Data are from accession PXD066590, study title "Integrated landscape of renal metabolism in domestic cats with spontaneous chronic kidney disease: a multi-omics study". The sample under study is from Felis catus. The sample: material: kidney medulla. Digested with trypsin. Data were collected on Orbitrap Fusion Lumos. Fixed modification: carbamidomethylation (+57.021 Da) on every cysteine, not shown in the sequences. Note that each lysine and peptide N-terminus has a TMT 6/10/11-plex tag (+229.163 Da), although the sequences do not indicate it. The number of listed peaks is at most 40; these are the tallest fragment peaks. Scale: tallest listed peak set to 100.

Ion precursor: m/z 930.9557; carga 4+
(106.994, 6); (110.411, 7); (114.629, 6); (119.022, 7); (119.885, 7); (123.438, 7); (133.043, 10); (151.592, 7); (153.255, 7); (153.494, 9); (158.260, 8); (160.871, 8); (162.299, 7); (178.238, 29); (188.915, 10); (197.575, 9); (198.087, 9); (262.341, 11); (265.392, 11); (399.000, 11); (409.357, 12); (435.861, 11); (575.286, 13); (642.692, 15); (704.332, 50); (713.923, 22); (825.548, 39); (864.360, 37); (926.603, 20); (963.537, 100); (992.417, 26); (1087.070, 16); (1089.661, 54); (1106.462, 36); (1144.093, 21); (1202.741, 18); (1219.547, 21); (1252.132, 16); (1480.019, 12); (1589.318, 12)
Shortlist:
1. EESECQNLSQNSCPSSEVSHIYTPVKPR, probability 99%
Chemical formula: C150[13C]8H252N42[15N]2O55S2; Calculated monoisotopic mass: 3719.7925 Da; Mass error: +0.3 ppm; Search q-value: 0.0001; Protein match: RNA helicase (DNAI3, A0ABI7X8E1); Location: 171-198; Measured neutral mass: 3719.794 Da; Order not shown by the fragments: E1-S3, S9-Q10, S12-C13, P14-V18, S19-H20, P24-R28
Peak labels: {"825.548": "y5", "926.603": "y6", "1089.661": "y7", "1202.741": "y8", "713.923": "y10 2+", "963.537": "y15 2+", "642.692": "y15 3+", "1087.070": "y17 2+", "1144.093": "y18 2+", "575.286": "b3", "704.332": "b4", "864.360": "b5", "992.417": "b6", "1106.462": "b7", "1219.547": "b8", "133.043": "imm(C(cam))"}